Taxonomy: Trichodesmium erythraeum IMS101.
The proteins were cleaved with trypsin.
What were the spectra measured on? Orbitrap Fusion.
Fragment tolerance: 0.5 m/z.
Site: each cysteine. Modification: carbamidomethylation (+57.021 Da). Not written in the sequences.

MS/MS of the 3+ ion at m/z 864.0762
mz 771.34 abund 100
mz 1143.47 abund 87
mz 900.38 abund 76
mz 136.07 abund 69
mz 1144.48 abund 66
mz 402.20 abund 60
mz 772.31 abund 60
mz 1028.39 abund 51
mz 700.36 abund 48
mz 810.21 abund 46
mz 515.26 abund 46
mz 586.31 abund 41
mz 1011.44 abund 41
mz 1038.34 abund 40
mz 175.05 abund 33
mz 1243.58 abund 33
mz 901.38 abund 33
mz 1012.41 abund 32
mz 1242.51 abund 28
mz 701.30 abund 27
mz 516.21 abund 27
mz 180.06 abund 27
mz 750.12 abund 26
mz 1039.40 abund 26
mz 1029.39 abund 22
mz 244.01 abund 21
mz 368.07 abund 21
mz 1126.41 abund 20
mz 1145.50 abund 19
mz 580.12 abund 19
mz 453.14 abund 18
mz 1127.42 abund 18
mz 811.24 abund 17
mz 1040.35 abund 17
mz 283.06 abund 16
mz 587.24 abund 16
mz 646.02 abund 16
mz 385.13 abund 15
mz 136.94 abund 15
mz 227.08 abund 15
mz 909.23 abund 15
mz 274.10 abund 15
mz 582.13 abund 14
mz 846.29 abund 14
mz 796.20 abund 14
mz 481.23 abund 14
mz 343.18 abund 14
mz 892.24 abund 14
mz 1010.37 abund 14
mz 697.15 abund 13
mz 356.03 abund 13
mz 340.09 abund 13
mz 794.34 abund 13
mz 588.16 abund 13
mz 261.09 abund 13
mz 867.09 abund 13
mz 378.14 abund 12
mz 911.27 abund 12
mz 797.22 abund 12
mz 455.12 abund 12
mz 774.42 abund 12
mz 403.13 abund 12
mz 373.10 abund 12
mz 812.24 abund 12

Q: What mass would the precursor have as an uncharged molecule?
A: The value is 2589.207 Da, the product of (m/z − 1.00728) and 3.

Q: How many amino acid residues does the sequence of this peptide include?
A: It has 22 residues.

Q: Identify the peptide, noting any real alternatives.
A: IM[Oxidation]GYVDDVEFYVDQEANAIQVR (high)

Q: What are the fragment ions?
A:
- y7, 771.34
- y10, 1143.47
- y8, 900.38
- imm Y, 136.07
- y10 iso1, 1144.48
- y3, 402.20
- y7 iso1, 772.31
- y9, 1028.39
- y6, 700.36
- b7, 810.21
- y4, 515.26
- y5, 586.31
- y9-NH3, 1011.44
- b9 or b18^2+, 1038.34
- y1, 175.05
- y8 iso1, 901.38
- y9-NH3 iso1, 1012.41
- y11, 1242.51
- y6 iso1, 701.30
- y9 iso1, 1029.39
- y10-NH3, 1126.41
- b5, 580.12
- a4, 453.14
- y10-NH3 iso1, 1127.42
- b7 iso1, 811.24
- y5 iso1, 587.24
- y3-NH3, 385.13
- b8, 909.23
- y2, 274.10
- b14^2+, 846.29
- b4, 481.23
- a9 or y9-H2O, 1010.37
- b2, 261.09
- y3 iso1, 403.13

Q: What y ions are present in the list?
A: y1, y2, y3, y4, y5, y6, y7, y8, y9, y10 and y11.

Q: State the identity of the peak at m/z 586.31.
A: The ion y5 gives the peak at m/z 586.31; it corresponds to the last 5 residues (AIQVR), charge 1+.

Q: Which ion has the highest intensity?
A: m/z 771.34 is due to y7, that is, the last 7 residues (ANAIQVR), charge 1+.